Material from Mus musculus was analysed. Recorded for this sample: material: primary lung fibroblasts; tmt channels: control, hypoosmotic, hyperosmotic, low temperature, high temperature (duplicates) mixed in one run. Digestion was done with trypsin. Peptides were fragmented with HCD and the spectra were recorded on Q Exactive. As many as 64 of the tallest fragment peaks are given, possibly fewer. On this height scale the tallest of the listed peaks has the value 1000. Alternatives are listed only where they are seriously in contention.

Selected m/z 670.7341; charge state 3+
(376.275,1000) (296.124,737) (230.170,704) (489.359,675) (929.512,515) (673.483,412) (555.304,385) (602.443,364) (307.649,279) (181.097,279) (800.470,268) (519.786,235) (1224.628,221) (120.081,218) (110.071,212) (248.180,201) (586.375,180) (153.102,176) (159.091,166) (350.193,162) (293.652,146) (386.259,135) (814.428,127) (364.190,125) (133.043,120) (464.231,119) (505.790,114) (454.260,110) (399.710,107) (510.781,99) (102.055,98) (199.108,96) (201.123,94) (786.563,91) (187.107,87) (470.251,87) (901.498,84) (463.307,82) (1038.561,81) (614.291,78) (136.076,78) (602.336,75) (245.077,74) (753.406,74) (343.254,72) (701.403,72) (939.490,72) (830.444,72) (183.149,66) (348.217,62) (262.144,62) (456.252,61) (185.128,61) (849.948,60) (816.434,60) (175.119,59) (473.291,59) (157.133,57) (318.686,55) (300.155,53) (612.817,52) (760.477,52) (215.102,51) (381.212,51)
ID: [TMT6plex]-HEVTGWVLVSPLSK[TMT6plex], probability 0.90
Theoretical neutral mass: 2009.1715 Da; Mass error: +4.4 ppm; Share of listed intensity explained: 27%; Protein's organism: Mus musculus; Order taken from the database: H1-G5, L8-V9, S10-L12
Labelled peaks:
mz,ion
102.055,Imm-E
110.071,Imm-H
159.091,Imm-W
230.170,cleaved tag
376.275,y_1
463.307,y_2
470.251,b_6++
510.781,b_7-H2O++
519.786,b_7++
753.406,b_5
760.477,y_5
939.490,b_6
1038.561,b_7